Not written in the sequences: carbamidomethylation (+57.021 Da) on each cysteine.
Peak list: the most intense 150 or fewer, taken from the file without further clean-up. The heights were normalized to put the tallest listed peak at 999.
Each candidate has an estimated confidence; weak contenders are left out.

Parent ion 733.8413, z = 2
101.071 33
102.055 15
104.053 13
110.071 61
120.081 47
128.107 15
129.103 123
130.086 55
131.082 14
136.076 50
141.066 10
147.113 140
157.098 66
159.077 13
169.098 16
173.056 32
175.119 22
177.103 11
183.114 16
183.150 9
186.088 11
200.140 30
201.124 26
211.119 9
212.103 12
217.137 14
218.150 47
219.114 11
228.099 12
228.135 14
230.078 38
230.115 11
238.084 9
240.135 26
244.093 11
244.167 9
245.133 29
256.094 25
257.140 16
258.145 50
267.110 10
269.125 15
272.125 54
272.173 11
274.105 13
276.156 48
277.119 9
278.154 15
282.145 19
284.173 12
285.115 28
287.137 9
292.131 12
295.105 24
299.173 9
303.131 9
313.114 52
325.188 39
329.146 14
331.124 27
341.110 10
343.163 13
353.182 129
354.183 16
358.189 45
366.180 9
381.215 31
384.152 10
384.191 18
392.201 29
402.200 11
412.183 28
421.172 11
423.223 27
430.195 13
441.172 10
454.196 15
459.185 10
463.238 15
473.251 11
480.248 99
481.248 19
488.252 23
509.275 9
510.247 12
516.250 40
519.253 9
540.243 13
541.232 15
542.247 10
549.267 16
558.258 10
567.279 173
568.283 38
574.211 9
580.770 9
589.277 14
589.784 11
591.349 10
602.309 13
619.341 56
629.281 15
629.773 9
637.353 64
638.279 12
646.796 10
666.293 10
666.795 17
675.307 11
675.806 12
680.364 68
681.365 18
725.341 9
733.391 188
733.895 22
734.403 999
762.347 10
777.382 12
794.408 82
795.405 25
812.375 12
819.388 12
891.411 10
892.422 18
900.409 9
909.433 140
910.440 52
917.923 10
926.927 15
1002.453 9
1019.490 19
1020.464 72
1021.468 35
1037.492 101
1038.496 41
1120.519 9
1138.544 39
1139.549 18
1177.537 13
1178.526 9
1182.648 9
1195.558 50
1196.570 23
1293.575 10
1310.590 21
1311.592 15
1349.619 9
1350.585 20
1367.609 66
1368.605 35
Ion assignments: y1 147.113 | y2 276.156 | y3 423.223 | y4 480.248 | y5 567.279 | y6 680.364 | y7 794.408 | y8 909.433 | y9 1037.492 | y9++ 519.253 | y10 1138.544 | y11 1195.558 | y12 1310.590 | y13 1367.609 | b2 157.098 | b3 272.125 | b4 329.146 | b5 430.195 | b6 558.258 | b9 900.409 | y1-NH3 130.086 | y2-H2O 258.145 | y5-H2O 549.267 | y7-NH3 777.382 | y9-H2O 1019.490 | y9-NH3 1020.464 | y9-H2O++ 510.247 | y11-NH3 1178.526 | y11-H2O++ 589.277 | y12-H2O++ 646.796 | y13-NH3 1350.585 | y13-H2O++ 675.307 | b5-H2O 412.183 | b6-H2O 540.243 | b6-NH3 541.232 | a2 129.103 | a5 402.200 | internal GT-CO 131.082 | internal GT-H2O 141.066 | internal GT 159.077 | internal GD 173.056 | internal LS-H2O 183.114 | internal NL-CO 200.140 | internal LS 201.124 | internal TQ-H2O 212.103 | internal NL 228.135 | internal DN 230.078 | internal TQ 230.115 | internal QD 244.093 | internal DGT-H2O 256.094 | internal GTQ-H2O 269.125 | internal DGT 274.105 | internal FE 277.119 | internal GTQ 287.137 | internal SGF 292.131 | internal GDGT 331.124 | internal DNL 343.163 | internal SGFE 421.172 | internal TQDN 459.185 | imm Q 101.071 | imm E 102.055 | imm F 120.081 | y4 M+1 481.248 | y5 M+1 568.283 | y11-H2O++ M+1 589.784 | y13-H2O++ M+1 675.806 | y6 M+1 681.365 | y7 M+1 795.405 | y8 M+1 910.440 | y9-NH3 M+1 1021.468 | y9 M+1 1038.496 | y10 M+1 1139.549 | y11 M+1 1196.570 | y12 M+1 1311.592 | y13 M+1 1368.605
Shortlist: {"VGDGTQDNLSGFEK": "near certain, 99%"}
Elemental formula: C61H95N17O25; Calculated mass: 1465.6685 Da; Precursor error: -0.3 ppm; Observed mass: 1465.668 Da

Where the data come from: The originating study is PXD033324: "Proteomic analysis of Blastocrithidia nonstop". Sample details: organism: Blastocrithidia nonstop; strain: p57; material: cells; extract: tryptic peptides (FASP). Peptides were generated by digestion with trypsin. The peptide ions were fragmented by HCD; the mass spectrometer was LTQ Orbitrap Elite.